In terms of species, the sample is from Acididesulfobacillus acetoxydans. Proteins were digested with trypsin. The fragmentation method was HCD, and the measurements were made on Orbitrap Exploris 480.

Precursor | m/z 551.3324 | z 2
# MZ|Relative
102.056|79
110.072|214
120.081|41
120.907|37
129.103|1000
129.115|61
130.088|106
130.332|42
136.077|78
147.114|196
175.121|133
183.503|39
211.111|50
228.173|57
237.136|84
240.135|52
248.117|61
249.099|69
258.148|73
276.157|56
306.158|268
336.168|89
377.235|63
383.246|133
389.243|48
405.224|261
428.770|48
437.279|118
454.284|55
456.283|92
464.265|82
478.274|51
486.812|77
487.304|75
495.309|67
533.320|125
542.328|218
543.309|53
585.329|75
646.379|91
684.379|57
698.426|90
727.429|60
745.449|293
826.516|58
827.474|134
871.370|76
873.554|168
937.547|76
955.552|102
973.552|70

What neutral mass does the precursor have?
1100.650 Da, calculated as (m/z − 1.00728) × 2.

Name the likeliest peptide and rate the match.
[+42.0106]-SVKVEKLEK, probability 99%

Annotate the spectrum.
y1 147.114, y2 276.157, y3 389.243, y5 646.379, y6 745.449, y7 873.554, y7++ 437.279, y8++ 486.812, b4 456.283, b5 585.329, b7 826.516, b8 955.552, b8++ 478.274, y1-H2O 129.103, y1-NH3 130.088, y2-H2O 258.148, y6-H2O 727.429, y7-NH3++ 428.770, b2-H2O 211.111, b8-H2O 937.547, a1 102.056, parent-H2O++ 542.328

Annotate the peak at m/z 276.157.
Assignment for m/z 276.157: y2, i.e. the last 2 residues (EK), charge 1+.

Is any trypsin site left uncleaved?
Yes: after K3 and K6 (2 in all).

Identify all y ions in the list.
y1, y2, y3, y5, y6, y7 and y8.

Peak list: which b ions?
b4, b5, b7 and b8.